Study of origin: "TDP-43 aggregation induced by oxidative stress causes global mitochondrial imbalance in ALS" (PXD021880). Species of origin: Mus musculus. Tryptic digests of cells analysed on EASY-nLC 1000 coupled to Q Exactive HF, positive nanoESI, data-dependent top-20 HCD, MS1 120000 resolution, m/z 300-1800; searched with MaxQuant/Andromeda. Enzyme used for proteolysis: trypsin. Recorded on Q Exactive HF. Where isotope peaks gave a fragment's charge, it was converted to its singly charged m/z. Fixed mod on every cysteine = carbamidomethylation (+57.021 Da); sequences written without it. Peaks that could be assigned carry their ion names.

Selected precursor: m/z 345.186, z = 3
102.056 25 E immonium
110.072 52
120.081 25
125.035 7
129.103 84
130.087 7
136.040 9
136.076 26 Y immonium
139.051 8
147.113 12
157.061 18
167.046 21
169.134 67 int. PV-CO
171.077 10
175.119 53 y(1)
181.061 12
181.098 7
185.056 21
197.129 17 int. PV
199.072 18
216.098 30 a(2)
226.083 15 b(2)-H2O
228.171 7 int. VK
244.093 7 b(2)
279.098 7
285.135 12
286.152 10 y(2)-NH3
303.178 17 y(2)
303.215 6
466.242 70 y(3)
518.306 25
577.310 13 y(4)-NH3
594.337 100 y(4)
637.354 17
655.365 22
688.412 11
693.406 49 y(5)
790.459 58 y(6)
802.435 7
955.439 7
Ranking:
1. NEPVKYQR, 99%
Mods: none | Formula: C45H72N14O14 | Calculated mass: 1032.5352 Da | Explained intensity: 57% | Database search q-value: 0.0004 | Precursor neutral mass: 1032.536 Da | Order not shown by the fragments: N1-E2